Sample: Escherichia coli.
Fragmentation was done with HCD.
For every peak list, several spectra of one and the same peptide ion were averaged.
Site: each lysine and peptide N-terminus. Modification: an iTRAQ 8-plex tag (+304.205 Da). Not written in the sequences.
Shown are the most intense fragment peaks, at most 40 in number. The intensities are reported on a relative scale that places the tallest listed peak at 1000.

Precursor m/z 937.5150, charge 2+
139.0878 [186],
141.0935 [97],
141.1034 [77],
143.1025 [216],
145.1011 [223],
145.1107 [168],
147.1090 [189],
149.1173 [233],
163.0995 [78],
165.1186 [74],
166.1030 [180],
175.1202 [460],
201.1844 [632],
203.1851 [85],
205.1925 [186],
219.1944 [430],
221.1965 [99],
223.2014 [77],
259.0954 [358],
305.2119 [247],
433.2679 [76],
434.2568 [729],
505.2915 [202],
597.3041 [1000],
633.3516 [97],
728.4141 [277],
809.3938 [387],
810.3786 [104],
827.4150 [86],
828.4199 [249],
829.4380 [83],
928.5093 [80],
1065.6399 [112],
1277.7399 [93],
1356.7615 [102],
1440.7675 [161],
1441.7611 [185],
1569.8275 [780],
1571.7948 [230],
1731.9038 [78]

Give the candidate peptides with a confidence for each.
EAQKPDTASYR, probability 0.99

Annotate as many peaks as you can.
  175.1202 y1
  305.2119 cleaved tag
  434.2568 b1
  505.2915 b2
  597.3041 y5
  633.3516 b3
  809.3938 y7
  928.5093 precursor-H2O^2+
  1065.6399 b4
  1277.7399 b6
  1440.7675 y10
  1441.7611 y10 iso1